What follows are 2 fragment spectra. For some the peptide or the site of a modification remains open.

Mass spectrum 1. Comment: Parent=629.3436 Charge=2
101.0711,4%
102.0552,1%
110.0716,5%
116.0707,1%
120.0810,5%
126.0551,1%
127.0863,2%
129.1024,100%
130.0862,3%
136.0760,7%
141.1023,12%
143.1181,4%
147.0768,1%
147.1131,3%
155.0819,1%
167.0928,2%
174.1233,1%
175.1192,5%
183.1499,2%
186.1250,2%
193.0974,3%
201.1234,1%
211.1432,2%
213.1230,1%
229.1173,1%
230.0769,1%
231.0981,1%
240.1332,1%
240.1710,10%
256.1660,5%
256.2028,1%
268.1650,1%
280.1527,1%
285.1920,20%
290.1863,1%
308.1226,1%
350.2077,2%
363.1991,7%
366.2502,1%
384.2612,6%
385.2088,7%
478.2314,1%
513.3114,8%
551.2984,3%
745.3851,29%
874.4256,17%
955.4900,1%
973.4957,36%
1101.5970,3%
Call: (cam)-VKVEPAVDTSR
Conf.: more likely than not
Fragment annotation: immonium E at 102.06, a1 at 129.10, y1 at 175.12, internal VE-CO at 201.12, internal VE at 229.12, b2-NH3 at 268.17, b2 at 285.19, y3 at 363.20, b3-H2O at 366.25, b3 at 384.26, y4 at 478.23, y10²⁺ at 551.30, y7 at 745.39, y8 at 874.43, y9-H2O at 955.49, y9 at 973.50, y10 at 1101.60

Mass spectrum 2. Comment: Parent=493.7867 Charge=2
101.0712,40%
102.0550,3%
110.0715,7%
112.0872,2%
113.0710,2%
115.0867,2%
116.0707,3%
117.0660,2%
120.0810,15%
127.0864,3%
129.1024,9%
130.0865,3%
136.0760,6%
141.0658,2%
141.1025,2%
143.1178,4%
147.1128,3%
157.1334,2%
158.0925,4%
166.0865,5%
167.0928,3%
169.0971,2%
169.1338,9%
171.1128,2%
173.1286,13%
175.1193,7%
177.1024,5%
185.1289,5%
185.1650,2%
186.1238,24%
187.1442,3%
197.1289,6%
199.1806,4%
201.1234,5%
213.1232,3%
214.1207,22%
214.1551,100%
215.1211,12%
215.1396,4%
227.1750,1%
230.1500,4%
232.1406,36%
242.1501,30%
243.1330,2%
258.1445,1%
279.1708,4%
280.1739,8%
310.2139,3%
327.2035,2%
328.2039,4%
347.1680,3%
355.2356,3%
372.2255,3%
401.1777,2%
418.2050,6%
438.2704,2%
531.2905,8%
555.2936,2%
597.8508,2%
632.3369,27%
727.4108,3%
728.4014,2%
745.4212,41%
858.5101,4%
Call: (cam)-ALLTLADGR
Conf.: more likely than not
Fragment annotation: a1 at 101.07, immonium R-NH3 at 112.09, internal LA-CO at 157.13, y1-NH3 at 158.09, y1 at 175.12, internal LA at 185.13, internal LT-CO at 187.14, internal LT-H2O at 197.13, internal LL-CO at 199.18, a2 at 214.16, internal LT at 215.14, internal LL at 227.18, y2 at 232.14, b2 at 242.15, y3 at 347.17, b3 at 355.24, y4-NH3 at 401.18, y4 at 418.21, b4-H2O at 438.27, y5 at 531.29, y6 at 632.34, y7-H2O at 727.41, y7-NH3 at 728.40, y7 at 745.42, y8 at 858.51

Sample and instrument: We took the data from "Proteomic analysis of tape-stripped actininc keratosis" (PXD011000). The material is from Homo sapiens. The study evaluates tape stripping of the stratum corneum as a non-invasive way to profile the skin proteome in actinic keratosis. Tape strips from lesional and normal skin of five patients were analysed by label-free LC-MS/MS, each in two technical replicate injections. Cleavage enzyme: trypsin. Spectra from Q Exactive, fragmentation method HCD.